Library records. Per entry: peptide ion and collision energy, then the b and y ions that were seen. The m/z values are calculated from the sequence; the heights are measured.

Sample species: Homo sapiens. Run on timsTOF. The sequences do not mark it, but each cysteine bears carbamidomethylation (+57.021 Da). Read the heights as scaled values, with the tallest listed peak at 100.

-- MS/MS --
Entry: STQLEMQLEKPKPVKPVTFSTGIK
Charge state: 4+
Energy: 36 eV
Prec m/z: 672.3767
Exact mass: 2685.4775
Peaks
317.146[57] b3
317.218[43] y3
418.266[43] y4
430.230[35] b4
505.298[15] y5
539.319[76] y10++
637.379[94] y12++
652.366[43] y6
701.427[53] y13++
749.953[40] y14++
753.414[40] y7
814.001[47] y15++
878.522[51] y16++
931.455[41] b8
949.535[100] y9
999.093[45] y18++
1064.614[35] y19++
1077.630[35] y10
1129.135[18] y20++

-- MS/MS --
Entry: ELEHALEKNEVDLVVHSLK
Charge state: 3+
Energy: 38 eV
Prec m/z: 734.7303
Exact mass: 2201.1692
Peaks
347.229[39] y3
372.177[100] b3
475.751[48] b8++
484.288[81] y4
509.235[25] b4
532.772[39] b9++
580.273[8] b5
583.356[85] y5
597.293[25] b10++
646.828[56] b11++
682.425[39] y6
690.896[38] y12++
693.357[14] b6
704.341[34] b12++
760.883[41] b13++
795.509[14] y7
822.399[37] b7
847.478[26] y15++
910.536[65] y8
950.494[23] b8
980.529[23] y17++
1009.604[24] y9
1028.539[41] b18++
1064.537[21] b9

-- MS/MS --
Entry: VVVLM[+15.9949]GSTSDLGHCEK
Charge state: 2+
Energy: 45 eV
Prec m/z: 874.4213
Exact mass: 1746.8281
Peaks
298.213[29] b3
411.297[53] b4
558.332[100] b5
573.245[54] y4
615.353[57] b6
630.266[95] y5
702.385[21] b7
743.350[67] y6
858.377[48] y7
945.409[54] y8
1046.457[46] y9
1133.489[30] y10
1190.511[26] y11
1312.657[18] b13
1337.546[7] y12

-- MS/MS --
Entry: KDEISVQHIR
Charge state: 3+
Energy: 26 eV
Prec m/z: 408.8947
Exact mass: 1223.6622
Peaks
288.203[54] y2
425.262[24] y3
491.277[12] y8++
553.320[100] y4
573.288[6] b5
652.389[50] y5
672.356[39] b6
739.421[20] y6
852.505[43] y7

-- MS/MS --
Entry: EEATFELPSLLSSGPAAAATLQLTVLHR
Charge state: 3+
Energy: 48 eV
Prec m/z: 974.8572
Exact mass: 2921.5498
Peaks
175.119[65] y1
425.262[100] y3
431.177[69] b4
625.378[57] y5
707.288[69] b6
866.521[37] y7
903.515[93] y18++
979.605[29] y8
1003.573[38] y20++
1004.457[45] b9
1052.100[98] y21++
1173.163[41] y23++

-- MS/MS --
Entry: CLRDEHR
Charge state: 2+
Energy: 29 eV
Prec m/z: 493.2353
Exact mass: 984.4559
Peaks
430.223[38] b3
441.220[100] y3
545.250[37] b4
556.247[33] y4
674.293[83] b5
712.349[17] y5
811.352[42] b6

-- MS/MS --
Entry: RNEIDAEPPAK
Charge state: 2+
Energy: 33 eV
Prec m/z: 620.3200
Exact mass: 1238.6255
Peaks
315.203[62] y3
412.255[93] y4
513.278[54] b4
612.335[47] y6
628.305[34] b5
699.342[12] b6
828.385[100] b7
840.446[31] y8
925.437[42] b8
1093.527[40] b10

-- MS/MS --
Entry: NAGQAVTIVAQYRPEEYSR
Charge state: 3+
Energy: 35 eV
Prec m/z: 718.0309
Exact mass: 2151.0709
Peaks
186.087[29] b2
371.167[38] b4
442.204[55] b5
554.257[29] y4
642.321[14] b7
755.405[30] b8
755.886[37] y12++
780.352[33] y6
806.410[100] y13++
855.944[53] y14++
891.463[77] y15++
955.492[39] y16++
984.003[38] y17++
989.487[5] b18++
1019.521[58] y18++

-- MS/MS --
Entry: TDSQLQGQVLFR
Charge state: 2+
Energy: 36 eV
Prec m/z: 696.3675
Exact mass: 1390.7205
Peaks
304.114[20] b3
322.187[24] y2
432.173[23] b4
435.271[27] y3
534.340[15] y4
545.257[4] b5
662.398[28] y5
673.315[21] b6
719.420[84] y6
730.337[11] b7
847.478[100] y7
858.395[37] b8
957.464[24] b9
960.562[36] y8
1088.621[13] y9
1290.680[22] y11

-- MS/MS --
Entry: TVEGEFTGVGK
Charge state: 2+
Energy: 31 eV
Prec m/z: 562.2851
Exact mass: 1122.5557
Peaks
330.166[62] b3
360.224[29] y4
461.272[53] y5
608.340[100] y6
663.298[53] b6
737.383[53] y7
794.404[51] y8
821.368[33] b8
920.436[29] b9
923.447[71] y9
1022.515[47] y10

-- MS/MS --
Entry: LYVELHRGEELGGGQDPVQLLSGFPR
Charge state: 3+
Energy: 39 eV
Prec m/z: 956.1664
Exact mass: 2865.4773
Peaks
272.172[74] y2
277.155[51] b2
376.223[79] b3
549.291[65] b9++
557.324[96] y10++
563.294[18] y5
613.812[74] b10++
670.354[60] b11++
676.378[38] y6
698.865[100] b12++
707.378[92] y13++
755.886[95] b14++
819.915[91] b15++
877.429[50] b16++
911.510[33] b7
917.520[20] y8
975.489[98] b18++
1113.641[63] y10
1125.075[48] y21++
1228.668[45] y11
1298.164[18] b24++
1339.700[54] b11

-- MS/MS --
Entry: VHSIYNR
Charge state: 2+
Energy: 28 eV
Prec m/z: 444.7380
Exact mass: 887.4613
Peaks
237.135[15] b2
452.225[19] y3
565.309[34] y4
652.341[100] y5
789.400[12] y6

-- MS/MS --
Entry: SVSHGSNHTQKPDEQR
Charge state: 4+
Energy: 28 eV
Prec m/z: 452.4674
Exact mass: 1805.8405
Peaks
303.178[34] y2
386.701[71] y6++
432.220[57] y3
501.254[51] y8++
547.247[30] y4
644.300[54] y5
698.832[100] y12++
772.395[41] y6
806.354[28] b8
900.453[89] y7